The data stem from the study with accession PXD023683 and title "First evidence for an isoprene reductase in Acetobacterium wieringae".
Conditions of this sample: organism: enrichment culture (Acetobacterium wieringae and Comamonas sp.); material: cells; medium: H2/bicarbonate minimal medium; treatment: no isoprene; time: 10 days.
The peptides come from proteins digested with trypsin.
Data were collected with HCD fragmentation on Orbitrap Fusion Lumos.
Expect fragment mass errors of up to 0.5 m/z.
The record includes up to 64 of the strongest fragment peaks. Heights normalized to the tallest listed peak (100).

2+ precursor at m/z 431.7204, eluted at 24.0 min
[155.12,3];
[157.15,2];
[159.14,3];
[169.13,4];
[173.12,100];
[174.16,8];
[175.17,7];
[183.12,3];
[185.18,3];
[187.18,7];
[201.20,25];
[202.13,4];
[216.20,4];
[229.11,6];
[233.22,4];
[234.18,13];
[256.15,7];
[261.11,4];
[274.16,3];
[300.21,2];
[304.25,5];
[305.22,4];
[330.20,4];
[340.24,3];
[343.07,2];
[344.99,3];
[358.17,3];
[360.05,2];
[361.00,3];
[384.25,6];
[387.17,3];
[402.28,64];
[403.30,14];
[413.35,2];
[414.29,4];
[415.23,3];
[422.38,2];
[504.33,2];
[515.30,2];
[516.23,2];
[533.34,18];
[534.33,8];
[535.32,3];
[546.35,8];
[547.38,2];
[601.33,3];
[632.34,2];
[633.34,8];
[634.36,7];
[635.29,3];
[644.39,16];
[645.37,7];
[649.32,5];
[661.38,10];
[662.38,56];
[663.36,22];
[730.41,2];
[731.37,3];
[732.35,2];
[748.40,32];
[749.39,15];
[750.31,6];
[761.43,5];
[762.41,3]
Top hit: TVEMPASK [99%]
Modifications: none
Precursor error: -0.4 ppm
Backbone bonds with an ion: 6 of 7
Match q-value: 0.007
Measured neutral mass: 861.426 Da
Peak identities: a2 173.12; b2-H2O 183.12; b2 201.20; y2-H2O 216.20; y2 234.18; y3 305.22; b3 330.20; y4-H2O 384.25; y4 402.28; y4 isotope 403.30; y5-H2O 515.30; y5 533.34; y5 isotope 534.33; y6-H2O 644.39; y6 662.38; y6 isotope 663.36; y7 761.43; y7 isotope 762.41